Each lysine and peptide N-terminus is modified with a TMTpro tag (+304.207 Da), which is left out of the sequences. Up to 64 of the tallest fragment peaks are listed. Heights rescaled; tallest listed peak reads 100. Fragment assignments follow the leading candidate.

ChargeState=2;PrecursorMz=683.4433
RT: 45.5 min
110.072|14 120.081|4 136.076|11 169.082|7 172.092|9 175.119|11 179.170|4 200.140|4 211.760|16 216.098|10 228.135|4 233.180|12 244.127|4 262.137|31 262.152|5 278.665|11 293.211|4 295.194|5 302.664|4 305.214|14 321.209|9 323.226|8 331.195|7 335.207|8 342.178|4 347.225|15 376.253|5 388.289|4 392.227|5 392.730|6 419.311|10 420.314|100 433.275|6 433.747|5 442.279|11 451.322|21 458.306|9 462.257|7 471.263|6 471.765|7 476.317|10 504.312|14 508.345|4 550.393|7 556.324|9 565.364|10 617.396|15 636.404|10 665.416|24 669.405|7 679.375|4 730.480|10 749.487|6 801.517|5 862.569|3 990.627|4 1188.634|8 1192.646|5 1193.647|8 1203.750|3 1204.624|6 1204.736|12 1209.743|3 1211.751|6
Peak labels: 451.322 (y1 +K) | 508.345 (y2 +G) | 565.364 (y3 +G) | 636.404 (y4 +A) | 749.487 (y5 +L) | 862.569 (y6 +L) | 433.275 (b1 +Q) | 504.312 (b2 +A) | 617.396 (b3 +L) | 730.480 (b4 +L) | 801.517 (b5 +A) | 476.317 (a2) | 305.214 (whole tag)
Candidates:
1. QALLAGGK (prob. 0.99)
Chemical formula: C49[13C]14H110N12[15N]4O16
Calculated mass: 1364.8637 Da
Intensity explained: 20%
Bond coverage: 7 of 7
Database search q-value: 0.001
Protein: G0/G1 switch protein 2 (G0s2, Q61585)
Position in protein: 78-85
Observed mass: 1364.872 Da

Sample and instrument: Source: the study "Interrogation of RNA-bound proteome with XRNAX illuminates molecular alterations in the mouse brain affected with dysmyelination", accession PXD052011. Organism of origin: Mus musculus. The study used XRNAX RNA-protein interactome capture after UV crosslinking of mouse brain homogenates to profile RNA-bound proteins in dysmyelinated (shiverer) brain compared with wild type, alongside whole brain proteomics. Homogenization by cryo-pulverization or Dounce homogenization was also compared. Samples were TMT-multiplexed, so each run holds several conditions. Recorded for this sample: material: whole brain. The digest was prepared with trypsin. Spectra were acquired by HCD fragmentation; the instrument was Q Exactive HF-X.